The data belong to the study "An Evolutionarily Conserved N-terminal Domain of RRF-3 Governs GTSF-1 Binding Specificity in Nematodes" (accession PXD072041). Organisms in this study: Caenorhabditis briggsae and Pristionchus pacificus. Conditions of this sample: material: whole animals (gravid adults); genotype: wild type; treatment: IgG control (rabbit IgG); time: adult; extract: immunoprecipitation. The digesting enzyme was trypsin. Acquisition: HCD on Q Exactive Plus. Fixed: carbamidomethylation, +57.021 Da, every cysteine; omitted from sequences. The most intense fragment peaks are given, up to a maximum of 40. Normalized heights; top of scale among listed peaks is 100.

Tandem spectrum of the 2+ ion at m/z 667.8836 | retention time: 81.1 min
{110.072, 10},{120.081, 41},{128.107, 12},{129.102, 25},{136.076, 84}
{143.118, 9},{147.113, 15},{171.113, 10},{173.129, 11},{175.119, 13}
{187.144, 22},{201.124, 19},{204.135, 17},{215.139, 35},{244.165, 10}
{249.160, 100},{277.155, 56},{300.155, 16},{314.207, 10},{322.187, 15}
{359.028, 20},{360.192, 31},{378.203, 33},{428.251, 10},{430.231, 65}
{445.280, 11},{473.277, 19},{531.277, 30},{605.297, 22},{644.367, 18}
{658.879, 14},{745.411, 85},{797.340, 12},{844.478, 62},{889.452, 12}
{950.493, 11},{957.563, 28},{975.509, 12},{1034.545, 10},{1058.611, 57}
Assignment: YLTLVTITPEGK (high)
Precursor mass error: +2.5 ppm
Intensity explained: 77%
Bond coverage: 9 of 11
Species: Pristionchus pacificus
Neutral mass: 1333.753 Da
Order taken from the database: Y1-L2, P9-E10
Assigned peaks: {"y1-H2O": 129.102, "imm(Y)": 136.076, "y1": 147.113, "internal-VT-CO": 173.129, "internal-LT-CO": 187.144, "internal-VT": 201.124, "y2": 204.135, "internal-LT": 215.139, "a2": 249.160, "b2": 277.155, "internal-TLV": 314.207, "b3-H2O": 360.192, "b3": 378.203, "y4": 430.231, "b4-H2O": 473.277, "y5": 531.277, "y6": 644.367, "precursor-H2O(2+)": 658.879, "y7": 745.411, "y8": 844.478, "y9": 957.563, "y10": 1058.611}